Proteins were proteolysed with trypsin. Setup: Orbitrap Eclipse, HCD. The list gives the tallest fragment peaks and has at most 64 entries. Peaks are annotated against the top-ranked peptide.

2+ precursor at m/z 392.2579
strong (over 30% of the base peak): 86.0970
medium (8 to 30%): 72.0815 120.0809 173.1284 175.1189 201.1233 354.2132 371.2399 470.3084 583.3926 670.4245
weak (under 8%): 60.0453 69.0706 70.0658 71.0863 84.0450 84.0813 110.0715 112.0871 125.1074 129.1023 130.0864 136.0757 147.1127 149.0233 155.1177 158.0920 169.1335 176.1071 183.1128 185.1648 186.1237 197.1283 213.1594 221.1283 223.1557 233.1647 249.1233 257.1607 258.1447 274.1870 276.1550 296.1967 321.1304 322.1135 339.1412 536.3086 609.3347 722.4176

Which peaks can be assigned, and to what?
175.1189 y1
274.1870 y2
371.2399 y3
470.3084 y4
583.3926 y5
670.4245 y6
201.1233 b2
158.0920 y1-NH3
257.1607 y2-NH3
354.2132 y3-NH3
183.1128 b2-H2O
296.1967 b3-H2O
173.1284 a2
169.1335 internal-VP-CO
185.1648 internal-IV-CO
197.1283 internal-VP
213.1594 internal-IV
60.0453 immonium S
70.0658 immonium P
72.0815 immonium V
86.0970 immonium L/I
112.0871 immonium R-NH3

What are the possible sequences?
LSIVPVR
ID confidence: very strong, 99%
Alternatives: none

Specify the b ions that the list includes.
b2.

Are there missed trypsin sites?
No, none.

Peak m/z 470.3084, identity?
m/z 470.3084 = y4; the last 4 residues (VPVR), charge 1+.

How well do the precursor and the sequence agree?
The mass error is -0.2 ppm, as the calculated m/z is 392.2580.